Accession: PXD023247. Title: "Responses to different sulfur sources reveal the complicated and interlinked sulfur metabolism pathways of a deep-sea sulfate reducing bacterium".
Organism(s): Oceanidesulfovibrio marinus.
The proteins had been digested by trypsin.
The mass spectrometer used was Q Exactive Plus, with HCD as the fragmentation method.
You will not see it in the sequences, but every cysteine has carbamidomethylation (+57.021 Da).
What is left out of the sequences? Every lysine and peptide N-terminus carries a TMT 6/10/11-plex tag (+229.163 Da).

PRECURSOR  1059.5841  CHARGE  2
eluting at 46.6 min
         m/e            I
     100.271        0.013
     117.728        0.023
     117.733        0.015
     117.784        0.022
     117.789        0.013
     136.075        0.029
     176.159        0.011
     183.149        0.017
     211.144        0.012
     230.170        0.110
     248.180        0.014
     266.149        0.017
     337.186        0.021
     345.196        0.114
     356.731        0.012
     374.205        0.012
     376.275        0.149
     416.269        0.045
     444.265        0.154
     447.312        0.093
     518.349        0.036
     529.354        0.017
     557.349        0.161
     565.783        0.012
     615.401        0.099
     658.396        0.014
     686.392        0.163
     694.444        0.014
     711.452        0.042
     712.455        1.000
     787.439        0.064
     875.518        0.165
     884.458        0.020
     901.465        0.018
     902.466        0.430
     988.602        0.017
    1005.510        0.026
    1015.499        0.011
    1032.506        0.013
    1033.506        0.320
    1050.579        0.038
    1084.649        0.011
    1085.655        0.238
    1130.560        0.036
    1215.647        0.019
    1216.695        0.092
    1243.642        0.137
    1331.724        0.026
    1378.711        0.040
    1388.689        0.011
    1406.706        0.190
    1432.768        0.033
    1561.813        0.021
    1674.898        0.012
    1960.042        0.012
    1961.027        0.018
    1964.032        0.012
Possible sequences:
* DVIETDMPIYPPAAK [99%]
Modified residues: only the fixed ones | Chemical formula: C91[13C]8H158N18[15N]2O28S | Theoretical neutral mass: 2117.1484 Da | Error: +2.5 ppm | Intensity explained: 94% | Neutral mass: 2117.154 Da | Residues whose order the peaks leave open: none
Labelled peaks: imm. Y (136.075); internal PI-CO (183.149); internal PI (211.144); tag ion (230.170); internal PPA (266.149); internal PPAA (337.186); b(1)+ (345.196); internal PIY (374.205); y(1)+ (376.275); a(2)+ (416.269); b(2)+ (444.265); y(2)+ (447.312); y(3)+ (518.349); a(3)+ (529.354); b(3)+ (557.349); y(4)+ (615.401); a(4)+ (658.396); b(4)+ (686.392); y(5)+ (712.455); b(5)+ (787.439); y(6)+ (875.518); b(6)-H2O+ (884.458); b(6)+ (902.466); y(7)+ (988.602); a(7)+ (1005.510); b(7)-H2O+ (1015.499); b(7)+ (1033.506); parent-H2O++ (1050.579); y(8)+ (1085.655); b(8)+ (1130.560); a(9)+ (1215.647); y(9)+ (1216.695); b(9)+ (1243.642); y(10)+ (1331.724); a(10)+ (1378.711); b(10)-H2O+ (1388.689); b(10)+ (1406.706); y(11)+ (1432.768); y(12)+ (1561.813); y(13)+ (1674.898)